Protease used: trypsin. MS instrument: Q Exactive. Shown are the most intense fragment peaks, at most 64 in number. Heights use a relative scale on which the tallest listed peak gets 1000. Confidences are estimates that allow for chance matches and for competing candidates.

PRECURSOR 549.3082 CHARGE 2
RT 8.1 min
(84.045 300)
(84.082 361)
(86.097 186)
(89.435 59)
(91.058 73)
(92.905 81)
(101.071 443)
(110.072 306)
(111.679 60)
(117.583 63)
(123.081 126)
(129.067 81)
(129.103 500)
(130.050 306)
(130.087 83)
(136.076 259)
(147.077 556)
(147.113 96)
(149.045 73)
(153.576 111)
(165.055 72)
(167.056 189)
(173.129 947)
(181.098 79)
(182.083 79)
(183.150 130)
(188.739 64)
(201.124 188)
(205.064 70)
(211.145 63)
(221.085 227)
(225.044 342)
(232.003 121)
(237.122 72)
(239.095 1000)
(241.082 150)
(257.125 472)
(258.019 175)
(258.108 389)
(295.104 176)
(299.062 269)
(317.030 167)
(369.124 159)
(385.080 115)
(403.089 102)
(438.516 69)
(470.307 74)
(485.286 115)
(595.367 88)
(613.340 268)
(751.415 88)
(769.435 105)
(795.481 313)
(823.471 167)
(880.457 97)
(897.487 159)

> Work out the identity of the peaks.
147.077 -> y1, 769.435 -> y6, 897.487 -> y7, 201.124 -> b2, 485.286 -> b4, 613.340 -> b5, 823.471 -> b7, 129.067 -> y1-H2O, 130.050 -> y1-NH3, 257.125 -> y2-H2O, 258.108 -> y2-NH3, 880.457 -> y7-NH3, 173.129 -> a2, 795.481 -> a7, 84.045 -> Q-NH3 immonium, 86.097 -> L/I immonium, 101.071 -> Q immonium

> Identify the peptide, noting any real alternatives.
TVQRQPIQQ
Estimated confidence: almost certain

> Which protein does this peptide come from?
Phosphatidylglycerol--prolipoprotein diacylglyceryl transferase (lgt, A0A0K2GDI3), residues 267 to 275.

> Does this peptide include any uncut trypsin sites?
1, C-terminal to R4.

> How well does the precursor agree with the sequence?
Theoretical m/z 549.3067; mass error +2.7 ppm.